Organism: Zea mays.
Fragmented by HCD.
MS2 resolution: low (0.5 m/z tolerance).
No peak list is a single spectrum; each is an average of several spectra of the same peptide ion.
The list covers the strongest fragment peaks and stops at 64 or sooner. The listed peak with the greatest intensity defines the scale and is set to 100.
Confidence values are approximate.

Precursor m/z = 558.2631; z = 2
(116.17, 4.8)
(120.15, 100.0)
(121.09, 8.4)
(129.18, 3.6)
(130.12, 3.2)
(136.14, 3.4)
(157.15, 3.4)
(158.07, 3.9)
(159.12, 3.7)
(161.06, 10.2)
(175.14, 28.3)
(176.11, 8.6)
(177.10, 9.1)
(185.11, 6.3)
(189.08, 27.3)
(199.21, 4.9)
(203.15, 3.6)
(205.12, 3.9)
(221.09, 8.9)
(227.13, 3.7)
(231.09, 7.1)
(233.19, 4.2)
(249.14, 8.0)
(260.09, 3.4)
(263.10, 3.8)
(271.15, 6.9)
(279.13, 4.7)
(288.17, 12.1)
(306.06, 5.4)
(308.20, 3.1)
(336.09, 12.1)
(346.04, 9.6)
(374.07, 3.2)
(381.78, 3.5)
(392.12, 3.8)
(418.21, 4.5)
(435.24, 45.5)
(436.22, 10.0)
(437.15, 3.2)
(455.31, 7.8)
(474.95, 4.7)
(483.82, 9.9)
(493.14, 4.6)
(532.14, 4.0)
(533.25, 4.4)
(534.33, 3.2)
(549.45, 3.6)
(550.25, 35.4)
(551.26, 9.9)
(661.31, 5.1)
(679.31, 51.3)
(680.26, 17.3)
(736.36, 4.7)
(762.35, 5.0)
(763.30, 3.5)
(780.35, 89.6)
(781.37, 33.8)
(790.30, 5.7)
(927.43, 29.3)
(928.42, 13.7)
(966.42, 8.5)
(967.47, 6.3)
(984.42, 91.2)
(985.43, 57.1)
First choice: MGFTEDFLR [0.99]
Intensity explained: 80% | Residues whose order the peaks leave open: none
Fragment ions: 120.15 -> F immonium, 984.42 -> y8, 780.35 -> y6, 985.43 -> y8 isotope, 679.31 -> y5, 435.24 -> y3, 550.25 -> y4, 781.37 -> y6 isotope, 927.43 -> y7, 175.14 -> y1, 189.08 -> b2, 680.26 -> y5 isotope, 928.42 -> y7 isotope, 288.17 -> y2, 336.09 -> b3, 161.06 -> a2, 436.22 -> y3 isotope, 551.26 -> y4 isotope, 483.82 -> y8-H2O++, 966.42 -> y8-H2O, 271.15 -> y2-NH3, 661.31 -> y5-H2O, 762.35 -> y6-H2O, 418.21 -> y3-NH3, 533.25 -> y4-NH3, 158.07 -> y1-NH3, 157.15 -> y1-H2O, 437.15 -> b4, 308.20 -> a3